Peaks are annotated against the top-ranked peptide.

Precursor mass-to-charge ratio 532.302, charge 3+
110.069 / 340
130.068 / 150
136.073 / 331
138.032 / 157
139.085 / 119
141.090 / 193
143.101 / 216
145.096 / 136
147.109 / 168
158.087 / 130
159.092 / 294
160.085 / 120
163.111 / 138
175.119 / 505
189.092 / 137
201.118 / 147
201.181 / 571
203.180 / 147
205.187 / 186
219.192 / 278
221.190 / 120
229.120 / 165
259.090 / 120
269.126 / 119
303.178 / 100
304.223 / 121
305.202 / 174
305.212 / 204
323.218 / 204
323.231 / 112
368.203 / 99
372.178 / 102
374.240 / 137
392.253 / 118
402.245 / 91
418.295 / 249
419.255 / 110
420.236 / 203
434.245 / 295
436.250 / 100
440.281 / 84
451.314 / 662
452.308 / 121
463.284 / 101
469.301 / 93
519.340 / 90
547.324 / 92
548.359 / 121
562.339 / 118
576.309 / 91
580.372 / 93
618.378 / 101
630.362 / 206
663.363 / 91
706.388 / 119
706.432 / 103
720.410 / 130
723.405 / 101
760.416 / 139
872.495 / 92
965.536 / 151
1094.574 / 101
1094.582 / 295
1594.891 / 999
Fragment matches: 175.119 -> y1 +R; 303.178 -> y2 +Q; 402.245 -> y3 +V; 630.362 -> y5 +EV; 872.495 -> y7 +IE; 723.405 -> b3 +(+304.21)-FRD; 965.536 -> b5 +IE; 1094.582 -> b6 +E; 706.388 -> b3-NH3; 1594.891 -> precursor; 305.212 -> intact tag
Candidate: (+304.21)-FRDIEEVVQR
Conf.: 90%
Not ruled out: none
PTMs: an iTRAQ 8-plex tag on the N-terminus; Formula: C63[13C]7H115N20[15N]O21; Share of listed intensity explained: 24%; Bonds covered: 6 of 9; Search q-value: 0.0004; Observed mass: 1593.884 Da

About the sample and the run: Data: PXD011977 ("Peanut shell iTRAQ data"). The sample derives from Arachis hypogaea. Experimental condition: run type: fraction series; material: shell; extract: high-pH reversed-phase peptide fraction; itraq channels: mixed treatment conditions. The protease used was trypsin. Measurements were performed with TripleTOF 5600 as the instrument.